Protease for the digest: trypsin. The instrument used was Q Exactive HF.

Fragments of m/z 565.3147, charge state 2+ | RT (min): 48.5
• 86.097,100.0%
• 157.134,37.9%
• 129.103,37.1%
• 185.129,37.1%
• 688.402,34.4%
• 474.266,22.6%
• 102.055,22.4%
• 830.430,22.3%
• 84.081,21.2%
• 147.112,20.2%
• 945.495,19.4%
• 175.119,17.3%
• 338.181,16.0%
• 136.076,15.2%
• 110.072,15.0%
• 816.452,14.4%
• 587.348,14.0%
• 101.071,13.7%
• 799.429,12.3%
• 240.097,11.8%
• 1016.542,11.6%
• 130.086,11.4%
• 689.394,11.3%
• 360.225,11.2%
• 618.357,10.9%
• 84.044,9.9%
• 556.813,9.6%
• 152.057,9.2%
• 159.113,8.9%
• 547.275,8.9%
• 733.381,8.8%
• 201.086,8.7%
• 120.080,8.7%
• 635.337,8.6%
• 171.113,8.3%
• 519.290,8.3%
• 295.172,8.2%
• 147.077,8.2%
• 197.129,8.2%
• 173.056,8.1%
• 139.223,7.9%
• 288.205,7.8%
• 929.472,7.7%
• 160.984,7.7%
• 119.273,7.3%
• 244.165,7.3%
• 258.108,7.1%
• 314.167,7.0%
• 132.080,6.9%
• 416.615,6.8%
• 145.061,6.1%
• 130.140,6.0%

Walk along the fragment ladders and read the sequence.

Neutral precursor mass: 1128.615 Da, from m/z 565.3147 at charge 2+.

y fragments, read from the C-terminus, starting with one water and one proton (19.018):
y1 147.112: +128.094 = K
y3 360.225: +213.113 = a gap that may be G + R, or N + V (this step gives no order)
y4 474.266: +114.041 = N
y5 587.348: +113.082 = L/I
y6 688.402: +101.054 = T
y7 816.452: +128.050 = Q
y8 945.495: +129.043 = E
y9 1016.542: +71.047 = A
Difference between MH+ and the last y ion: 113.08 = L/I

b series | from N-terminus | start H+ (1.007):
b2 185.129: +184.122 = a gap that may be A + L/I (this step gives no order)
b3 314.167: +129.038 = E

The steps fix LAEQTLN<213.113>K, where a mass stands for residues that they leave open. Read L as L or I.

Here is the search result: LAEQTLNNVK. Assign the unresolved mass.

213.113 Da is NV, whose residues add up to 213.111.
Total: 1128.614 Da calculated, 1128.615 Da from the precursor.

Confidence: firm, 99%
Peak identities: 84.044 immonium E-H2O, 84.081 immonium K-NH3, 86.097 immonium L/I, 101.071 immonium Q, 102.055 immonium E, 129.103 y1-H2O, 130.086 y1-NH3, 147.112 y1, 157.134 a2, 185.129 b2, 201.086 internal AE, 240.097 internal EQ-H2O, 258.108 internal EQ, 314.167 b3, 360.225 y3, 474.266 y4, 556.813 precursor-NH3++, 587.348 y5, 688.402 y6, 689.394 y6 isotope, 799.429 y7-NH3, 816.452 y7, 945.495 y8, 1016.542 y9